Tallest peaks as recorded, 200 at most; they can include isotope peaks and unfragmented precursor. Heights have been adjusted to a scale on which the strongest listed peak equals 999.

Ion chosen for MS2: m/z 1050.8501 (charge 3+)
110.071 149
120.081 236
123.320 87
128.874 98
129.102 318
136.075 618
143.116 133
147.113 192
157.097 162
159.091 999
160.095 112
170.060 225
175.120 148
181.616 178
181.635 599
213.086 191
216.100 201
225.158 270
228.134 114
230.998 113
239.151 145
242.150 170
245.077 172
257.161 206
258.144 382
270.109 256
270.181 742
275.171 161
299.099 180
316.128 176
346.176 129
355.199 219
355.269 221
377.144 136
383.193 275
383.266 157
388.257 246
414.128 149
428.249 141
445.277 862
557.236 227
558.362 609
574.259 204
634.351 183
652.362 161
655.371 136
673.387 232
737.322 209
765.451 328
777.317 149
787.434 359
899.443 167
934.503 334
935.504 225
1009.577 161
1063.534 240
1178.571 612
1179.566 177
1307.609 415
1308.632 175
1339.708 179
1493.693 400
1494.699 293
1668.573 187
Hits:
1) VGLIGPDLPFTNNYGVWEDEFNDLGLQK (very high, 99%)
Modified residues: none
Share of listed intensity explained: 77%
Cleavages seen: 18 of 27
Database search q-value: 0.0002
Precursor neutral mass: 3149.528 Da
Residues the ladder does not order: V1-G2, G5-D7, P9-F10, T11-V16
Fragment ions:
| m/z | ion |
|---|---|
| 147.113 | y_1 |
| 275.171 | y_2 |
| 388.257 | y_3 |
| 445.277 | y_4 |
| 558.362 | y_5 |
| 673.387 | y_6 |
| 787.434 | y_7 |
| 934.503 | y_8 |
| 1063.534 | y_9 |
| 1178.571 | y_10 |
| 1307.609 | y_11 |
| 1493.693 | y_12 |
| 157.097 | b_2 |
| 270.181 | b_3 |
| 383.266 | b_4 |
| 652.362 | b_7 |
| 765.451 | b_8 |
| 1009.577 | b_10 |
| 257.161 | y_2-H2O |
| 258.144 | y_2-NH3 |
| 428.249 | y_4-NH3 |
| 655.371 | y_6-H2O |
| 634.351 | b_7-H2O |
| 129.102 | a_2 |
| 355.269 | a_4 |
| 213.086 | int(PD) |
| 216.100 | int(TN) |
| 242.150 | int(LQ) |
| 245.077 | int(ED) |
| 270.109 | int(GPD) |
| 316.128 | int(WE) |
| 346.176 | int(PFT) |
| 377.144 | int(FND) |
| 383.193 | int(IGPD) |
| 574.259 | int(PFTNN) |
| 737.322 | int(PFTNNY) |
| 120.081 | immonium F |
| 136.075 | immonium Y |
| 159.091 | immonium W |
| 160.095 | immonium W iso1 |
| 935.504 | y_8 iso1 |
| 1179.566 | y_10 iso1 |
| 1494.699 | y_12 iso1 |

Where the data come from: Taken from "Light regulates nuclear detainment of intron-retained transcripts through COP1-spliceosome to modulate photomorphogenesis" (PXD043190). Organism of origin: Arabidopsis thaliana. Sample conditions: genotype: DCS3 overexpression (HA tag); treatment: immunoprecipitation bait DCS3 (HA tag). The protein sample was treated with trypsin for digestion. Acquisition: HCD on Orbitrap Fusion.